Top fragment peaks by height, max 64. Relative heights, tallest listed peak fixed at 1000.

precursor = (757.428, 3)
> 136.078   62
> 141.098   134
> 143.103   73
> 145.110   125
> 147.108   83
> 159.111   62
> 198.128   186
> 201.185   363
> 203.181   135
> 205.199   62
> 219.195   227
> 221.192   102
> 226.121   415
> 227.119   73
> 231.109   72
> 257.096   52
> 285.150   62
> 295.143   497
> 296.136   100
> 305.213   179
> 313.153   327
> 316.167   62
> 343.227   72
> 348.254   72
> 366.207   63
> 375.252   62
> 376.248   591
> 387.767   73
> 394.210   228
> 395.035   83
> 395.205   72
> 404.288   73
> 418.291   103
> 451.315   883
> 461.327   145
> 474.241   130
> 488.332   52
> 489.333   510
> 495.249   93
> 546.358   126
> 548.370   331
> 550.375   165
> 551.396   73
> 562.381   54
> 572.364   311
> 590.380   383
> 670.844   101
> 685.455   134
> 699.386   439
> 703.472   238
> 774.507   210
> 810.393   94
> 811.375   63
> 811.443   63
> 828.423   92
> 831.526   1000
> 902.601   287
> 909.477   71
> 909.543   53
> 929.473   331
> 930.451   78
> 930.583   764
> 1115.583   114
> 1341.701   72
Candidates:
1) [iTRAQ8plex]-AITIAGVPQSVTEC[Methylthio]VK[iTRAQ8plex] | 0.99
Modified residues: an iTRAQ 8-plex tag on the N-terminus, methylthio (MMTS) blocking on C14 and an iTRAQ 8-plex tag on K16
Formula: C85[13C]14H172N24[15N]2O29S2
Monoisotopic mass: 2269.2635 Da
Cleavages seen: 12 of 15
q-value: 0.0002
Protein match: Poly(rC)-binding protein 1 (PCBP1, Q15365)
Protein positions: 145-160
Taxon: Homo sapiens
Observed mass: 2269.262 Da
Marked peaks: 831.53: b6, 451.32: y1, 930.58: b7, 376.25: b1, 489.33: b2, 699.39: y3, 590.38: b3, 929.47: y5, 572.36: b3-18, 902.60: a7, 703.47: b4, 774.51: b5, 305.21: cleaved tag, 685.46: b4-18, 1115.58: y7, 670.84: y9^2, 828.42: y4, 348.25: a1, 562.38: a3

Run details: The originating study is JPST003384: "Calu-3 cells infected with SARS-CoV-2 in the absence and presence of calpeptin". Sample origin: Homo sapiens. Sample details: strain: Calu-3; material: cells. Digestion: trypsin. Data acquired on TripleTOF 5600.